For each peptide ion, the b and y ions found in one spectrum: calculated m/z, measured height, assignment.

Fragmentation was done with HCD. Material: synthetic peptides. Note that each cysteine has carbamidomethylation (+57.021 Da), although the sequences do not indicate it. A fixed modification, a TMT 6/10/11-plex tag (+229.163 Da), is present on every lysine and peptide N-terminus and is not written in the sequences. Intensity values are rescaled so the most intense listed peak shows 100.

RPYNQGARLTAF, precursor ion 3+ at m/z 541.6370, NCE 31
166.086 [100] [y1] 193.639 [7] [b1++] 237.123 [29] [y2] 380.719 [22] [b4++] 444.748 [13] [b5++] 451.255 [9] [y4]
473.259 [12] [b6++] 508.777 [22] [b7++] 586.828 [8] [b8++] 619.320 [9] [y11++] 678.393 [11] [y6] 693.894 [13] [b10++]
729.412 [24] [b11++] 735.415 [92] [y7] 760.430 [8] [b4] 863.473 [34] [y8] 977.516 [18] [y9] 1237.632 [14] [y11]

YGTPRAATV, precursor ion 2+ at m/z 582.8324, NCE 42
118.086 [7] [y1] 219.134 [32] [y2] 290.171 [2] [y3] 393.234 [22] [b1] 402.732 [44] [b5++] 438.250 [7] [b6++]
450.255 [24] [b2] 473.769 [7] [b7++] 517.309 [2] [y5] 524.293 [14] [b8++] 551.303 [100] [b3] 614.362 [22] [y6]
648.355 [3] [b4] 715.410 [3] [y7] 772.431 [22] [y8]

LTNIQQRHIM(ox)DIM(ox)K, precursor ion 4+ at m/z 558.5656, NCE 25
376.276 [20] [y1] 494.280 [20] [b10+++] 523.311 [60] [y2] 532.622 [70] [b11+++] 542.327 [10] [b7++] 558.639 [100] [y11+++]
570.317 [30] [b12+++] 610.857 [30] [b8++] 667.399 [10] [b9++] 798.430 [20] [b11++]

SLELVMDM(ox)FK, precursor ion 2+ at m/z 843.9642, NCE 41
317.202 [43] [b1] 376.276 [41] [y1] 430.286 [27] [b2] 523.344 [17] [y2] 559.329 [100] [b3] 670.380 [2] [y3]
672.413 [66] [b4] 771.481 [41] [b5] 902.522 [8] [b6] 916.447 [2] [y5] 1017.549 [28] [b7]

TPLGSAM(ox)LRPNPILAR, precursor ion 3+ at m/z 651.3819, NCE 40
175.119 [82] [y1] 246.156 [10] [y2] 285.192 [2] [y5++] 331.218 [66] [b1] 342.214 [8] [y6++] 359.240 [8] [y3]
390.740 [3] [y7++] 428.271 [1] [b2] 468.791 [5] [y8++] 472.324 [2] [y4] 525.333 [15] [y9++] 541.355 [12] [b3]
569.377 [26] [y5] 586.837 [4] [b9++] 598.376 [15] [b4] 683.420 [7] [y6] 685.408 [20] [b5] 692.384 [24] [b11++]
756.445 [25] [b6] 780.473 [100] [y7] 797.453 [4] [b13++] 811.464 [4] [y15++] 889.513 [2] [b15++] 903.481 [5] [b7]
1172.666 [3] [b9]

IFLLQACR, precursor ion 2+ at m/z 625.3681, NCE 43
175.119 [56] [y1] 335.150 [9] [y2] 343.254 [64] [b1] 406.187 [10] [y3] 490.323 [78] [b2] 534.245 [7] [y4]
603.407 [100] [b3] 647.329 [16] [y5] 716.491 [51] [b4] 760.413 [18] [y6] 844.549 [19] [b5] 907.482 [51] [y7]
915.586 [7] [b6]

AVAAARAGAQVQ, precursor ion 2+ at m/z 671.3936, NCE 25
147.076 [12] [y1] 246.145 [10] [y2] 301.207 [49] [b1] 385.248 [10] [b6++] 400.276 [47] [b2] 471.313 [21] [b3]
484.796 [8] [b9++] 542.350 [12] [b4] 548.825 [35] [b10++] 598.359 [100] [b11++] 613.387 [7] [b5] 769.488 [6] [b6]
800.437 [7] [y8] 871.474 [13] [y9] 942.512 [28] [y10] 1041.580 [31] [y11]

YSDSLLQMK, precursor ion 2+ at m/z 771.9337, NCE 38
376.276 [100] [y1] 393.234 [45] [b1] 480.266 [19] [b2] 507.316 [49] [y2] 595.292 [96] [b3] 635.375 [41] [y3]
682.325 [41] [b4] 748.459 [36] [y4] 795.409 [52] [b5] 861.543 [10] [y5] 908.493 [40] [b6] 948.575 [34] [y6]
1036.551 [34] [b7] 1150.634 [16] [y8] 1167.592 [7] [b8]

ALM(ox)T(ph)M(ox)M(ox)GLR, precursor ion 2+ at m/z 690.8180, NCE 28
175.119 [73] [y1] 288.203 [17] [y2] 301.207 [62] [b1] 345.224 [53] [y3] 414.291 [42] [b2] 492.260 [22] [y4]
561.327 [22] [b3] 639.295 [100] [y5] 742.341 [12] [b4] 1036.412 [10] [b6] 1206.517 [12] [b8]

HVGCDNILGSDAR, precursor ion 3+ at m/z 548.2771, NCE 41
175.119 [24] [y1] 233.652 [3] [b2++] 246.156 [100] [y2] 262.163 [12] [b3++] 342.178 [8] [b4++] 361.183 [3] [y3]
367.229 [71] [b1] 399.692 [44] [b5++] 456.713 [24] [b6++] 466.298 [28] [b2] 505.237 [47] [y5] 523.319 [23] [b3]
618.321 [42] [y6] 683.350 [4] [b4] 731.405 [4] [y7] 798.377 [12] [b5] 845.448 [2] [y8] 912.419 [18] [b6]